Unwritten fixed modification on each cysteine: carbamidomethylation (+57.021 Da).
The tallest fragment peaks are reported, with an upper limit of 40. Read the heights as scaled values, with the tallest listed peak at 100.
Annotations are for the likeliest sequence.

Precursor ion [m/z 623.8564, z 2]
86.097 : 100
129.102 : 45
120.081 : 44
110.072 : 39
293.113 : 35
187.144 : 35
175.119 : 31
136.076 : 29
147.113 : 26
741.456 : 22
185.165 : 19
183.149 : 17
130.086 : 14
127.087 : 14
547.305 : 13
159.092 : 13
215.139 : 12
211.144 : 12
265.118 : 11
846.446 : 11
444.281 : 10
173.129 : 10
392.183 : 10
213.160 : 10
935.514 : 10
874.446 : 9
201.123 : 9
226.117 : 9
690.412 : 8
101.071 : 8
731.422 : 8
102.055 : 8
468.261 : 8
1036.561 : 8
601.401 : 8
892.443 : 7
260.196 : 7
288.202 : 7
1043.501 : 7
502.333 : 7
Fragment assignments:
86.097 immonium L/I
129.102 y1-H2O
120.081 immonium F
110.072 immonium H
147.113 y1
183.149 a2
130.086 y1-NH3
211.144 b2
935.514 y7
468.261 y7²⁺
1036.561 y8
260.196 y2
Proposed peptides: {"IPTHLFMFIK": "strong, 90%"}
Mods: none; Calculated mass: 1245.6944 Da; Precursor mass error: +3.1 ppm; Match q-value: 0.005; Measured neutral mass: 1245.698 Da; Stretches of unproven order: I1-P2, H4-F8

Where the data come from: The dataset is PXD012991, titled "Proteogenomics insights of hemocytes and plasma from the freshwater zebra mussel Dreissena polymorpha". Sample from Dreissena polymorpha. The sample was digested using trypsin. MS used: Q Exactive.